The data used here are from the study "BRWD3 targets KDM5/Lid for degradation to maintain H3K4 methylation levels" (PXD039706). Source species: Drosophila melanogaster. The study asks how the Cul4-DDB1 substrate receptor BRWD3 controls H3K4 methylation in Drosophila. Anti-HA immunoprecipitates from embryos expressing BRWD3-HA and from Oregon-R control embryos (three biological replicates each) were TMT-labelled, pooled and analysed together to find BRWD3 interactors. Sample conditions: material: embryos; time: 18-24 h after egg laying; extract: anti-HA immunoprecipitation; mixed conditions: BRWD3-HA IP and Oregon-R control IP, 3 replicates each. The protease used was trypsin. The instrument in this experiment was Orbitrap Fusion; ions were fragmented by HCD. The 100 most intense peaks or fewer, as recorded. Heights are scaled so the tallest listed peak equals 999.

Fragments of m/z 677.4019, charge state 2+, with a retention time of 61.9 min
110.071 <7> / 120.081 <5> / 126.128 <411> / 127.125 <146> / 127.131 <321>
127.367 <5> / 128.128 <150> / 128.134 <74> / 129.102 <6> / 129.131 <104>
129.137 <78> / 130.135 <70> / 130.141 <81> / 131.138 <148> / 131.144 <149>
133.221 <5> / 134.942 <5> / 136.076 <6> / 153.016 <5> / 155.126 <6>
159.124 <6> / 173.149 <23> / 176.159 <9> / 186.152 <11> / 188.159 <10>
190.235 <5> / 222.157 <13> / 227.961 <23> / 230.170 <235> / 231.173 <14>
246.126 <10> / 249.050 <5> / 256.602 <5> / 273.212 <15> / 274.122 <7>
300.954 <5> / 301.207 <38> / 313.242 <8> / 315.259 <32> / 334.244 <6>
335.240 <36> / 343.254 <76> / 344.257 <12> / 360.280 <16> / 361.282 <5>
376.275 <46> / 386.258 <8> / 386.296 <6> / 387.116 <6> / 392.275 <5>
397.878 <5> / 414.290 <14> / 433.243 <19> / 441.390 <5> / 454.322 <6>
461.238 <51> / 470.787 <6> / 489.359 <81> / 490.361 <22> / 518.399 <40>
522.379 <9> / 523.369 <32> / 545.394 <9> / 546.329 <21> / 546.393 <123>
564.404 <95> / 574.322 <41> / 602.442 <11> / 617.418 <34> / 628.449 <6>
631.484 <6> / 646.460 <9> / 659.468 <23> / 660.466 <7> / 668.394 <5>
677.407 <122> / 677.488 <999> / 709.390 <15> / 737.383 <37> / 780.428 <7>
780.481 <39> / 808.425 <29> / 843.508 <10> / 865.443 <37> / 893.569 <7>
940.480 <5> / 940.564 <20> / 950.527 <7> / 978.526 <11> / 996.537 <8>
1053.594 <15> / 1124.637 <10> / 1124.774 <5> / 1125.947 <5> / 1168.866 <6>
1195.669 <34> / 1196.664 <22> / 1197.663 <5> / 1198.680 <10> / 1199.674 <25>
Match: [+229.1629]-AC[+57.0215]LYAGIK[+229.1629]
P(correct): 99%
Calculated monoisotopic mass: 1352.7892 Da | Mass error: +0.0 ppm | Bonds covered: 7 of 7 | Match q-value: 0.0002 | Precursor neutral mass: 1352.789 Da | Order not shown by the fragments: none
What each peak is:
mz,ion
126.128,reporter ion
127.125,reporter ion
127.131,reporter ion
128.128,reporter ion
128.134,reporter ion
129.131,reporter ion
129.137,reporter ion
130.135,reporter ion
130.141,reporter ion
131.138,reporter ion
131.144,reporter ion
136.076,Y immonium
230.170,tag ion
231.173,tag ion M+1
273.212,a1
301.207,b1
376.275,y1
433.243,a2
461.238,b2
489.359,y2
490.361,y2 M+1
546.329,a3
574.322,b3
617.418,y4
668.394,p-H2O 2+
709.390,a4
737.383,b4
780.428,a5
780.481,y5
808.425,b5
865.443,b6
893.569,y6
950.527,a7
978.526,b7
1053.594,y7